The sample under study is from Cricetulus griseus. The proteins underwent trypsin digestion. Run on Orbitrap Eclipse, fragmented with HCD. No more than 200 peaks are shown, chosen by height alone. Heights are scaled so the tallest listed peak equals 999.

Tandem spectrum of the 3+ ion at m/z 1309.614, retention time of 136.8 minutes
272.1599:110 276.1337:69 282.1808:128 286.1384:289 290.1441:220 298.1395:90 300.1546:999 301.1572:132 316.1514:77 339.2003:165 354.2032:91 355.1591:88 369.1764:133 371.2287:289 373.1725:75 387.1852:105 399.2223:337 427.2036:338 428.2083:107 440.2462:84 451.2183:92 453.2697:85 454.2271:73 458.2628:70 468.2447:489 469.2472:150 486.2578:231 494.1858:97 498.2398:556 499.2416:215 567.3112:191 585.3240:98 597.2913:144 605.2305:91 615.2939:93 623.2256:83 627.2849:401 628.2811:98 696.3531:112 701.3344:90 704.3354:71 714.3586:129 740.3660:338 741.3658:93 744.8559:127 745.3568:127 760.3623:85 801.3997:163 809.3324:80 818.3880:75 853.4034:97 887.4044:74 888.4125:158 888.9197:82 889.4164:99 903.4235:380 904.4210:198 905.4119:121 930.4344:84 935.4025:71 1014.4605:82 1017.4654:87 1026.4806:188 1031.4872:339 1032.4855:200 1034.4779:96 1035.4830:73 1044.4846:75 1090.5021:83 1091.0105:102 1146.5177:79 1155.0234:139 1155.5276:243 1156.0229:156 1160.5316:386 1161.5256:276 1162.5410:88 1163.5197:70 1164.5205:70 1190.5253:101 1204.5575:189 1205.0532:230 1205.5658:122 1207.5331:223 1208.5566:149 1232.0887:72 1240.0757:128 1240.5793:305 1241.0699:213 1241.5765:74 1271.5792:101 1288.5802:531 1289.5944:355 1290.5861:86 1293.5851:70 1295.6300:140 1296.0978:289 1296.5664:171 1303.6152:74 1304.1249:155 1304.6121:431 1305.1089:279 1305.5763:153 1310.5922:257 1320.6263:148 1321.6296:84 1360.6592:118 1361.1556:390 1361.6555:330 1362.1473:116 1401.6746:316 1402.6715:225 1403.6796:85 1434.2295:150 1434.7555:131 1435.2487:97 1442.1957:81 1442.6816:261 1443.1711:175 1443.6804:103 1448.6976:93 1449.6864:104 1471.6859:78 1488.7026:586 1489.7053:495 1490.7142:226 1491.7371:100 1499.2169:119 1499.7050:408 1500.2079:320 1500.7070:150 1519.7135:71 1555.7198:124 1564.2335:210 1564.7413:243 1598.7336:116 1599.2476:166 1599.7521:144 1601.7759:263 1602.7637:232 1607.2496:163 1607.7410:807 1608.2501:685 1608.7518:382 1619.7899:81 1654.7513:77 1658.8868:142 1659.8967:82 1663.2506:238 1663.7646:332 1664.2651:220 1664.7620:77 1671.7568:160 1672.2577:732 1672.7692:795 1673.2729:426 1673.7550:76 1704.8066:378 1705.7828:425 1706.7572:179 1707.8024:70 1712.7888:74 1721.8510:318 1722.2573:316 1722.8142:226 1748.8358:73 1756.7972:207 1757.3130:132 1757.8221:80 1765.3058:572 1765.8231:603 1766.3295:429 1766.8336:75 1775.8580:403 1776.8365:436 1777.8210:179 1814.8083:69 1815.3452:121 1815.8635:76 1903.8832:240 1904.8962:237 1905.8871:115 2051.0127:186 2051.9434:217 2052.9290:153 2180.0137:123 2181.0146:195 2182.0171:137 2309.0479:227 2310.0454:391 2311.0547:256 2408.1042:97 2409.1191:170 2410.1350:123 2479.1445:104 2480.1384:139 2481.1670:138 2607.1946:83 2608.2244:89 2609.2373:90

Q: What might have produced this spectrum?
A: {"LGEVSVESENYIQAVEEFQACLSLQEQYLEAHDR": "confident, 99%"}

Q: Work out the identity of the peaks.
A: a3 at 272.16 | int(FQ) at 276.13 | int(GEV) at 286.14 | y2 at 290.14 | int(EVS-H2O) at 298.14 | b3 at 300.15 | b3 iso1 at 301.16 | int(EVS) at 316.15 | a4 at 371.23 | int(GEVS) at 373.17 | b4 at 399.22 | y3 at 427.20 | y3 iso1 at 428.21 | a5 at 458.26 | b5-H2O at 468.24 | b5-H2O iso1 at 469.25 | b5 at 486.26 | int(SENY) at 494.19 | y4 at 498.24 | y4 iso1 at 499.24 | b6-H2O at 567.31 | b6 at 585.32 | y5 at 627.28 | b7-H2O at 696.35 | y11++ at 701.33 | b7 at 714.36 | y6 at 740.37 | y6 iso1 at 741.37 | y12++ at 744.86 | y12++ iso1 at 745.36 | b8 at 801.40 | y15++ at 888.41 | y15++ iso1 at 888.92 | y15++ iso2 at 889.42 | y7 at 903.42 | y7 iso1 at 904.42 | b9 at 930.43 | y8-NH3 at 1014.46 | y17-NH3++ at 1017.47 | b10-H2O at 1026.48 | y8 at 1031.49 | y8 iso1 at 1032.49 | b10 at 1044.48 | y18++ at 1090.50 | y18++ iso1 at 1091.01 | y19-NH3++ at 1146.52 | y19++ at 1155.02 | y19++ iso1 at 1155.53 | y19++ iso2 at 1156.02 | y9 at 1160.53 | y9 iso1 at 1161.53 | b11-NH3 at 1190.53 | y20++ at 1204.56 | y20++ iso1 at 1205.05 | b11 at 1207.53 | y21++ at 1240.08 | y21++ iso1 at 1240.58 | y10-NH3 at 1271.58 | y10 at 1288.58 | y10 iso1 at 1289.59 | prec-H2O+++ at 1303.62 | y22++ at 1304.12 | b12 at 1320.63 | b12 iso1 at 1321.63 | y23++ at 1360.66 | y11 at 1401.67 | y11 iso1 at 1402.67 | y11 iso2 at 1403.68 | y24++ at 1442.20 | b13 at 1448.70 | y12-NH3 at 1471.69 | y12 at 1488.70 | y12 iso1 at 1489.71 | y12 iso2 at 1490.71 | a14 at 1491.74 | y25++ at 1499.22 | b14 at 1519.71 | y27-NH3++ at 1598.73 | y27-NH3++ iso1 at 1599.25 | y27-NH3++ iso2 at 1599.75 | y13 at 1601.78 | y27++ at 1607.25 | y28-NH3++ at 1663.25 | y28-NH3++ iso1 at 1663.76 | y28-NH3++ iso2 at 1664.27 | y28-NH3++ iso3 at 1664.76 | y28++ at 1671.76 | y14 at 1704.81 | y29-NH3++ at 1712.79 | y15 at 1775.86 | y16 at 1903.88 | y16 iso1 at 1904.90 | y16 iso2 at 1905.89 | y18 at 2180.01 | y18 iso1 at 2181.01 | y18 iso2 at 2182.02 | y19 at 2309.05 | y19 iso1 at 2310.05 | y19 iso2 at 2311.05 | y20 at 2408.10 | y20 iso1 at 2409.12 | y20 iso2 at 2410.14 | y21 at 2479.14 | y21 iso1 at 2480.14 | y22 at 2607.19

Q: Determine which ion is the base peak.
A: m/z: 300.1546 | Ion: b3 | Description: the first 3 residues (LGE), charge 1+

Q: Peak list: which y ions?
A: y2, y3, y4, y5, y6, y7, y8, y9, y10, y11, y12, y13, y14, y15, y16, y18, y19, y20, y21, y22, y23, y24, y25, y27 and y28.